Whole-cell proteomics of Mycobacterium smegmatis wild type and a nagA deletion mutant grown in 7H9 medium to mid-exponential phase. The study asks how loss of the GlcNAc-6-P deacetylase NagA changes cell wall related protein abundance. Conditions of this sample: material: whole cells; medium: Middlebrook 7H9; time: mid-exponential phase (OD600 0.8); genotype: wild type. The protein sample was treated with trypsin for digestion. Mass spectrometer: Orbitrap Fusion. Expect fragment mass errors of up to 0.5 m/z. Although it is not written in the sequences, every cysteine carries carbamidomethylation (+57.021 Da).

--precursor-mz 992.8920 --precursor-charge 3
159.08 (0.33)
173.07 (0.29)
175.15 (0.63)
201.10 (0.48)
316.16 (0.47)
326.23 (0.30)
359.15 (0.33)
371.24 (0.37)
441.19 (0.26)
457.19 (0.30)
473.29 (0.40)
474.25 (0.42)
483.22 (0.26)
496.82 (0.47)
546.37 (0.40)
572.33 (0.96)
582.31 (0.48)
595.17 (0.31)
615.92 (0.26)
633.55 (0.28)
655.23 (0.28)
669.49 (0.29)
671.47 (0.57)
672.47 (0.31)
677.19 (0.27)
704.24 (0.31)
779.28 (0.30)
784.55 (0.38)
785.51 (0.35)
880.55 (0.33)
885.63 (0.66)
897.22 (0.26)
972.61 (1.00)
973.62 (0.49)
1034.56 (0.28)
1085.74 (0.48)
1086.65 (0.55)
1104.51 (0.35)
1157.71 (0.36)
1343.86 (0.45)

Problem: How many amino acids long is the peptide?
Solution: 29 residues in total.

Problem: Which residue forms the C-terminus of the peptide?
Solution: Arginine, i.e. R.

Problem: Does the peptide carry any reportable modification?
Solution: No, none.

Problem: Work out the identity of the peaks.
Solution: 175.15 y1 | 359.15 y3 | 371.24 b4 | 473.29 y4 | 496.82 b10^2 | 546.37 b11^2 | 572.33 y5 | 671.47 y6 | 672.47 y6+i | 704.24 b14^2 | 784.55 y7 | 885.63 y8 | 972.61 y9 | 973.62 y9+i | 1085.74 y10

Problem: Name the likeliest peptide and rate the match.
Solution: VAEAGKPLLIVAEDVEGEALSTLVVNAIR (prob. 0.99)

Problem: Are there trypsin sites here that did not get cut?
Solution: None were missed.

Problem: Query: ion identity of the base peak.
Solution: The m/z 972.61 peak is y9, meaning the last 9 residues (STLVVNAIR), charge 1+.

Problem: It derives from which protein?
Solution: Chaperonin GroEL 1 (groEL1, A0QSS4), residues 238 to 266.